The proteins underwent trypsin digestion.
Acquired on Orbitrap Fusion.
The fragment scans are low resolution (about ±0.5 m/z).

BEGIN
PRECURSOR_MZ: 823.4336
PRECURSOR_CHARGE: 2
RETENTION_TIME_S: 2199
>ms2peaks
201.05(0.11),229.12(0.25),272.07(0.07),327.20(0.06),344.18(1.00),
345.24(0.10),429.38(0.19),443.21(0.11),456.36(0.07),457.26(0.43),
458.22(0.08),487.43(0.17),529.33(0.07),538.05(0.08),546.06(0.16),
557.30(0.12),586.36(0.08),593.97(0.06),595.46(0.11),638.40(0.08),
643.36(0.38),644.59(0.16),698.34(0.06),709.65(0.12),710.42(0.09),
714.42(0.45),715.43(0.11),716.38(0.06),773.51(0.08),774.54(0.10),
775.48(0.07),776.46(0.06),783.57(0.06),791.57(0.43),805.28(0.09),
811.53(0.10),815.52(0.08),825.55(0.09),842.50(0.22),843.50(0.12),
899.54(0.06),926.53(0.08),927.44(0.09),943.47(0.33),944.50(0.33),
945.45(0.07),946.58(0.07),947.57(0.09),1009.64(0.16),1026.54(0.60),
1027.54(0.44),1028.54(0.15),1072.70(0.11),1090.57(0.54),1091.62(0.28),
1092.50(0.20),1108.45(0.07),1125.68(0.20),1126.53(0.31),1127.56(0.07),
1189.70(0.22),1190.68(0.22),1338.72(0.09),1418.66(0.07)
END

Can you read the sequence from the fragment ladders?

A neutral mass of 1644.853 Da follows from the precursor at m/z 823.4336 with charge 2+.

y-ion ladder, read starting at the C-terminus, from H2O plus a proton (19.018):
y(n) 487.43: +468.41 = a gap (residues unknown)
y(n) 586.36: +98.93 = V
y(n) 643.36: +57.00 = G
y(n) 714.42: +71.06 = A
y(n) 842.50: +128.08 = K/Q
y(n) 943.47: +100.97 = T
y(n) 1090.57: +147.10 = a mass that would fit F, or M(+15.99)
y(n) 1189.70: +99.13 = V
End of the y ladder to MH+: 456.16 = a gap (residues unknown)

From the N-terminus, the b series, with one proton (1.007) as its origin:
b2 229.12: +228.11 = a gap (could be D + L/I, or E + V, or M + P, or N + N, in either order)
b3 344.18: +115.06 = D
b4 457.26: +113.08 = L/I

These steps get as far as <228.11>DLV<147.10>T(K/Q)AGV<468.41>, leaving the gaps open. Leu and Ile weigh the same, so both are written L.

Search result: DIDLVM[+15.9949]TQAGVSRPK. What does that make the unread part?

- DI: calculated 228.111, observed 228.11
- M[+15.9949]: calculated 147.035, observed 147.10
- SRPK: calculated 468.281, observed 468.41
Its calculated mass is 1644.851 Da, and the precursor gives 1644.853.

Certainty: 0.99
Peak labels: 487.43: y4, 586.36: y5, 643.36: y6, 714.42: y7, 842.50: y8, 943.47: y9, 1090.57: y10, 546.06: y10^2, 1189.70: y11, 595.46: y11^2, 709.65: y13^2, 229.12: b2, 344.18: b3, 457.26: b4, 825.55: y8-NH3, 926.53: y9-NH3, 327.20: b3-NH3, 201.05: a2, 458.22: b4 13C, 715.43: y7 13C, 843.50: y8 13C, 1091.62: y10 13C